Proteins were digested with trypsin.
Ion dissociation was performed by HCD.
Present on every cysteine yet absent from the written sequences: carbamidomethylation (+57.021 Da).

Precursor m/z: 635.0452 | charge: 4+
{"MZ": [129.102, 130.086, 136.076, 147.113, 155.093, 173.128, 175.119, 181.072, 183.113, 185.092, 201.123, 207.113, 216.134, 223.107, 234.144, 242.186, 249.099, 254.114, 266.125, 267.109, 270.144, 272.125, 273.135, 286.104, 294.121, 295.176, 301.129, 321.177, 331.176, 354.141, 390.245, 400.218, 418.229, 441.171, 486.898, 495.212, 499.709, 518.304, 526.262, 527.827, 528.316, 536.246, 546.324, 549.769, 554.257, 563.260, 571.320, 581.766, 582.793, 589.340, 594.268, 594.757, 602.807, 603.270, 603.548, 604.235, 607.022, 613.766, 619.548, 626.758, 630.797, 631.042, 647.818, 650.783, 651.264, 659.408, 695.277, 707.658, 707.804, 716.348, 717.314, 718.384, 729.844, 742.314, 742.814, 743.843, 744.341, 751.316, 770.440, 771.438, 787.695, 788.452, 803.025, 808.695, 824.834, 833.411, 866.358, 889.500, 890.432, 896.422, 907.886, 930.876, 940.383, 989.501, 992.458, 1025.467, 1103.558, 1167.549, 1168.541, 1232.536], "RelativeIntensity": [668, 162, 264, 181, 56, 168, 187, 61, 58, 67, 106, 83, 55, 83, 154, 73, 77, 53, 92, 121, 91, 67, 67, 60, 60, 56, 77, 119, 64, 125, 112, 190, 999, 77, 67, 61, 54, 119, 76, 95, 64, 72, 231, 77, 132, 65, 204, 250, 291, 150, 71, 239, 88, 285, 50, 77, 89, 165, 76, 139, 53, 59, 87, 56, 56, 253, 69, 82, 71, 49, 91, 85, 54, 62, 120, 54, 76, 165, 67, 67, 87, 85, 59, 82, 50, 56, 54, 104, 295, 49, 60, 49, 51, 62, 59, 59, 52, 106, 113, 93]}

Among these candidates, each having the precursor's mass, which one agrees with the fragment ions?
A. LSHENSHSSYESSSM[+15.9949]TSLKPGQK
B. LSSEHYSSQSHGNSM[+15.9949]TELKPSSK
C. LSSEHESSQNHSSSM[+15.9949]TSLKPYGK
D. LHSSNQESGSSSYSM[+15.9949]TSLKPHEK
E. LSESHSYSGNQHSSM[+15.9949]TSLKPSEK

Select B (LSSEHYSSQSHGNSM[+15.9949]TELKPSSK). Series b and y, matched ions: 3 for A, 20 for B, 6 for C, 3 for D and 11 for E.

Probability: 99%
Interpreted peaks: 147.113 (y1 +K); 234.144 (y2 +S); 321.177 (y3 +S); 418.229 (y4 +P); 546.324 (y5 +K); 659.408 (y6 +L); 788.452 (y7 +E); 889.500 (y8 +T); 647.818 (y12++); 716.348 (y13++ +H); 992.458 (y18++); 707.658 (y19+++ +H); 563.260 (y20++++ +E); 808.695 (y22+++ +SS); 201.123 (b2 +LS); 554.257 (b5 +SEH); 717.314 (b6 +Y); 650.783 (b12++); 707.804 (b13++ +N); 751.316 (b14++ +S); 824.834 (b15++ +M[+15.9949]); 129.102 (y1-H2O); 130.086 (y1-NH3); 216.134 (y2-H2O); 400.218 (y4-H2O); 528.316 (y5-H2O); 770.440 (y7-H2O); 183.113 (b2-H2O); 270.144 (b3-H2O); 536.246 (b5-H2O); 742.314 (b14-H2O++); 866.358 (b16-H2O++); 930.876 (b17-H2O++); 173.128 (a2); 526.262 (a5); 185.092 (int PS); 242.186 (int LK); 249.099 (int EH-H2O); 254.114 (int PSS-H2O); 267.109 (int EH); 272.125 (int PSS); 273.135 (int HY-CO); 301.129 (int HY); 354.141 (int SEH); 441.171 (int SSEH); 136.076 (Y immonium); 771.438 (y7-H2O iso1)